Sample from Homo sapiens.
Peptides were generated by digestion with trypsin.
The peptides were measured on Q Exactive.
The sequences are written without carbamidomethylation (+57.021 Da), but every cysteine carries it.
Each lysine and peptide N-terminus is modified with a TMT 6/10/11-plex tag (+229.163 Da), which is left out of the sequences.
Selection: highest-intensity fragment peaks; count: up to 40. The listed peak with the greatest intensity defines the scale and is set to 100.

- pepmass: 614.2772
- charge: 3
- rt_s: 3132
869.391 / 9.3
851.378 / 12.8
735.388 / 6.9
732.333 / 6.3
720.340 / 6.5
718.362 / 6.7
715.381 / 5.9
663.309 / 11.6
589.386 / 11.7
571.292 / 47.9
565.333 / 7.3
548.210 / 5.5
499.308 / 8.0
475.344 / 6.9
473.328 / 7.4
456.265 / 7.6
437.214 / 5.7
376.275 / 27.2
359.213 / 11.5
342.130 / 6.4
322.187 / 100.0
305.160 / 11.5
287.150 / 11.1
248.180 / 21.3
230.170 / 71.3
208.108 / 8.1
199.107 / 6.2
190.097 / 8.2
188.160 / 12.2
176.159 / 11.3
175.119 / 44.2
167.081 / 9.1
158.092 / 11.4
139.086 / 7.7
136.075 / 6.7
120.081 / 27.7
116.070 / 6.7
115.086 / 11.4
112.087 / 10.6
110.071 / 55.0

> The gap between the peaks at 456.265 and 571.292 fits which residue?
The gap equals 115.027 and corresponds to aspartate (D), which has a residue mass of 115.027.

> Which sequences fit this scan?
PEDFRHS(ph)PEDFR (prob. 0.99)

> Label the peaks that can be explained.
[(175.119, "y1 +R"), (322.187, "y2 +F"), (437.214, "y3 +D"), (663.309, "y5 +PE"), (456.265, "b2 +PE"), (571.292, "b3 +D"), (718.362, "b4 +F"), (158.092, "y1-NH3"), (305.160, "y2-NH3"), (732.333, "y6-H3PO4"), (869.391, "y7-H3PO4"), (342.130, "internal PED"), (110.071, "imm H"), (112.087, "imm R-NH3"), (120.081, "imm F"), (230.170, "cleaved tag")]

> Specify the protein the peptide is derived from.
RNA-binding protein 12B (RBM12B, Q8IXT5), residues 569 to 580.

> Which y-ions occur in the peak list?
y1, y2, y3 and y5.